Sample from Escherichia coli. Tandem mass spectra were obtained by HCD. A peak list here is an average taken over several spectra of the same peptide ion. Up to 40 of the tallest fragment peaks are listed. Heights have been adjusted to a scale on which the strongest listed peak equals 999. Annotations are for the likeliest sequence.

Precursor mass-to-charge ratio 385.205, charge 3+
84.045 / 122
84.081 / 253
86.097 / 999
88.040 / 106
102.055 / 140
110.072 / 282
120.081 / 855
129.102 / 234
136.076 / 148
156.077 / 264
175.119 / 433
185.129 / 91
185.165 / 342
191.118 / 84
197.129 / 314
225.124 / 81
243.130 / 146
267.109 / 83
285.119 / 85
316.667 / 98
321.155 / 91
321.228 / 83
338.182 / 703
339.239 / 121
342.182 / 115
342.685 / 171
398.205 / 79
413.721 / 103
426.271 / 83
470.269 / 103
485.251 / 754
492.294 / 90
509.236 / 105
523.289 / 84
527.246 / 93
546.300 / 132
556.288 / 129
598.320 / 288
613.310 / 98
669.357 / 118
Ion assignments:
m/z 175.119: y1 +R
m/z 338.182: y2 +Y
m/z 485.251: y3 +F
m/z 243.130: y3²⁺
m/z 556.288: y4 +A
m/z 613.310: y5 +G
m/z 339.239: b3 +KPI
m/z 426.271: b4 +S
m/z 598.320: b6 +N(+0.98)G
m/z 669.357: b7 +A
m/z 321.155: y2-NH3
m/z 321.228: b3-H2O
m/z 523.289: b5-H2O
m/z 84.081: immonium K-NH3
m/z 86.097: immonium L/I
m/z 120.081: immonium F
m/z 136.076: immonium Y
Interpretation: KPISN(+0.98)GAFYR [99%]
Formula: C53H80N14O15
Monoisotopic mass: 1152.5928 Da
Matched intensity: 62%
Bonds covered: 7 of 9